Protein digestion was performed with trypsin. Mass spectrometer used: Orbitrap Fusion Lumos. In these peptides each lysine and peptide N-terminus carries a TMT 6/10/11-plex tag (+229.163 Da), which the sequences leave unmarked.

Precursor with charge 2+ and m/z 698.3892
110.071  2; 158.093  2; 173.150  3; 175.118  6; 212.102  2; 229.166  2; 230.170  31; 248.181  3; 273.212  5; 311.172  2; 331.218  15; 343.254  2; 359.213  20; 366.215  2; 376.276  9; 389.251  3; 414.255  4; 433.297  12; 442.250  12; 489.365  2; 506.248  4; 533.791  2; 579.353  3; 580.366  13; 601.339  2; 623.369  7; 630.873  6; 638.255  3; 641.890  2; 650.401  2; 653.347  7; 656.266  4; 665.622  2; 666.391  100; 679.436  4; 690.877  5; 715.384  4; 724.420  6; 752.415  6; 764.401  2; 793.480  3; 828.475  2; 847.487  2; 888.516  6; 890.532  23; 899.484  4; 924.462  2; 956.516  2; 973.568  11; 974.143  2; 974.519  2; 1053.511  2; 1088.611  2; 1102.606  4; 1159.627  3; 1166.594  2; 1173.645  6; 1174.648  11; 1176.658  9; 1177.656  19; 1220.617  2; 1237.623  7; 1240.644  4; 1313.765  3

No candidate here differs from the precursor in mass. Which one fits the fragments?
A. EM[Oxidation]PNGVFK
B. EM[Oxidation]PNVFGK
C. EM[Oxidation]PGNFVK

(B)
In terms of matched b and y ions, the counts are 6 for A, 8 for B and 5 for C.

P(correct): 99%
Interpreted peaks: 666.391 -> p-64^2+, 230.170 -> tag ion, 890.532 -> y6, 359.213 -> b1, 331.218 -> a1, 580.366 -> y3, 433.297 -> y2, 442.250 -> b2-64, 973.568 -> y7-64, 376.276 -> y1, 653.347 -> b4-64, 752.415 -> b5-64, 679.436 -> y4, 899.484 -> b6-64, 506.248 -> b2, 793.480 -> y5, 311.172 -> internal PNV